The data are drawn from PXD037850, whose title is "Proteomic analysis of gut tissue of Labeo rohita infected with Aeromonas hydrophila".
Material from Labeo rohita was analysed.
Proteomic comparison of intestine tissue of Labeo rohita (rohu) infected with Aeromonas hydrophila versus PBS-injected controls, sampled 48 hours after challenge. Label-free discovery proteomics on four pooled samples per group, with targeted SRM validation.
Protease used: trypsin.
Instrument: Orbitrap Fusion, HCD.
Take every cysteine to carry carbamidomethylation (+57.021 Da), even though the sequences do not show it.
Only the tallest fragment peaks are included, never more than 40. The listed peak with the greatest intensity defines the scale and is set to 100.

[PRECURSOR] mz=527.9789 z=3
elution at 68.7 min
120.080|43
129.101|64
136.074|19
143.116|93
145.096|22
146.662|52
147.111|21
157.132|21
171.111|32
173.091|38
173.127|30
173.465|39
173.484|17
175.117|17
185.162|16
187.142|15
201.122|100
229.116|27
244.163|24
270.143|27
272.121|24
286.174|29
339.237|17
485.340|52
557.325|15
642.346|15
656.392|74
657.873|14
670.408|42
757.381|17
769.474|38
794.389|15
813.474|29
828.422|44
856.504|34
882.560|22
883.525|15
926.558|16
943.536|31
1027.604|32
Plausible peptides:
1. GLVGDITLDNVPLKK (90%)
Calculated monoisotopic mass: 1580.9138 Da
Precursor mass error: +0.7 ppm
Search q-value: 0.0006
From protein: Beta-galactosidase (H4Q32_014263, A0ABQ8LTD1)
Position in protein: 653-667
Neutral mass: 1580.915 Da
Fragment ions: 129.101 -> y(1)-H2O, 143.116 -> a(2), 147.111 -> y(1), 171.111 -> b(2), 272.121 -> int VGD, 339.237 -> int PLK, 485.340 -> y(4), 813.474 -> y(7), 926.558 -> y(8), 1027.604 -> y(9)
Probably co-isolated: TALVLEALPK (2+, m/z 527.83): 173.091 -> b(2), 244.163 -> y(2), 286.174 -> b(3), 557.325 -> y(5), 670.408 -> y(6), 769.474 -> y(7), 882.560 -> y(8)